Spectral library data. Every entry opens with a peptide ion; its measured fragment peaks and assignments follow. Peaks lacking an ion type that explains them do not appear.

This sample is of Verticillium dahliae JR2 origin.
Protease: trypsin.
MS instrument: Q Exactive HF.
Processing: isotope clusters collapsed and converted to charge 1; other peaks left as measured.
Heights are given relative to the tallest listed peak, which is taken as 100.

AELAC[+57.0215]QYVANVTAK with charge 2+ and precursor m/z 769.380
(1224.596, 14%) [y11]
(1153.575, 17%) [y10]
(993.547, 8%) [y9]
(976.504, 4%) [y9-NH3]
(865.481, 23%) [y8]
(702.416, 17%) [y7]
(603.348, 29%) [y6]
(319.197, 11%) [y3]
(314.172, 41%) [b3]
(218.150, 10%) [y2]
(201.123, 9%) [y2-NH3]
(201.087, 53%) [b2]
(173.092, 24%) [a2]
(147.113, 17%) [y1]
(136.076, 100%) [immonium Y]
(130.086, 10%) [y1-NH3]
(129.103, 28%) [y1-H2O]
Confidence in the match: 90%

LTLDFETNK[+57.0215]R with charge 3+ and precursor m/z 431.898
(1079.541, 2%) [y8]
(966.462, 64%) [y7]
(949.445, 2%) [y7-NH3]
(851.436, 52%) [y6]
(834.414, 2%) [y6-NH3]
(704.369, 42%) [y5]
(686.356, 6%) [y5-H2O]
(590.802, 3%) [y9++]
(575.327, 58%) [y4]
(474.279, 11%) [y3]
(392.142, 2%) [internal-DFE]
(360.234, 6%) [y2]
(330.167, 11%) [internal-TLD]
(277.118, 6%) [internal-FE]
(263.101, 7%) [internal-DF]
(249.122, 9%) [internal-FE-CO]
(235.108, 25%) [internal-DF-CO]
(229.118, 14%) [internal-LD]
(215.139, 34%) [b2]
(201.123, 14%) [internal-LD-CO]
(197.128, 18%) [b2-H2O]
(187.144, 100%) [a2]
(175.119, 21%) [y1]
(120.081, 50%) [immonium F]
(102.055, 7%) [immonium E]
Confidence in the match: 90%

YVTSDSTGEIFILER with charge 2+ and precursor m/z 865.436
(1467.731, 67%) [y13]
(1450.714, 2%) [y13-NH3]
(1449.731, 4%) [y13-H2O]
(1366.684, 38%) [y12]
(1279.654, 28%) [y11]
(1261.640, 1%) [y11-H2O]
(1164.625, 42%) [y10]
(1146.610, 1%) [y10-H2O]
(1077.595, 29%) [y9]
(976.547, 41%) [y8]
(919.523, 10%) [y7]
(790.484, 22%) [y6]
(677.398, 27%) [y5]
(566.246, 1%) [b5]
(548.239, 3%) [b5-H2O]
(530.330, 11%) [y4]
(433.203, 3%) [b4-H2O]
(417.246, 19%) [y3]
(391.145, 3%) [internal-TSDS]
(364.186, 10%) [b3]
(346.177, 3%) [b3-H2O]
(304.161, 9%) [y2]
(304.113, 9%) [internal-TSD]
(288.118, 1%) [internal-TGE]
(287.136, 1%) [y2-NH3]
(286.103, 9%) [internal-TSD-H2O]
(263.139, 47%) [b2]
(235.144, 100%) [a2]
(203.066, 3%) [internal-SD]
(201.123, 5%) [internal-VT]
(189.087, 5%) [internal-TS]
(187.071, 3%) [internal-GE]
(175.119, 14%) [y1]
(173.129, 1%) [internal-VT-CO]
(171.076, 6%) [internal-TS-H2O]
(161.092, 5%) [internal-TS-CO]
(136.076, 57%) [immonium Y]
(120.081, 6%) [immonium F]
Confidence in the match: 99%

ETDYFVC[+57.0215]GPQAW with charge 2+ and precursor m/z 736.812
(817.356, 9%) [y7]
(755.322, 10%) [b6]
(718.294, 17%) [y6]
(656.253, 19%) [b5]
(638.245, 20%) [b5-H2O]
(628.259, 11%) [a5]
(558.269, 21%) [y5]
(509.191, 19%) [b4]
(501.247, 33%) [y4]
(491.178, 26%) [b4-H2O]
(484.219, 15%) [y4-NH3]
(443.172, 46%) [internal-C[+57.0215]GPQ]
(407.172, 9%) [internal-FVC[+57.0215]]
(380.146, 14%) [internal-TDY]
(354.178, 34%) [internal-GPQA]
(346.125, 28%) [b3]
(328.112, 25%) [b3-H2O]
(315.111, 4%) [internal-C[+57.0215]GP]
(297.155, 25%) [internal-PQA]
(283.142, 46%) [internal-GPQ]
(276.134, 54%) [y2]
(231.098, 8%) [b2]
(213.087, 11%) [b2-H2O]
(205.097, 100%) [y1]
(159.092, 35%) [immonium W]
(136.076, 90%) [immonium Y]
(133.044, 7%) [immonium C(cam)]
(120.081, 35%) [immonium F]
(102.056, 4%) [a1]
Confidence in the match: 99%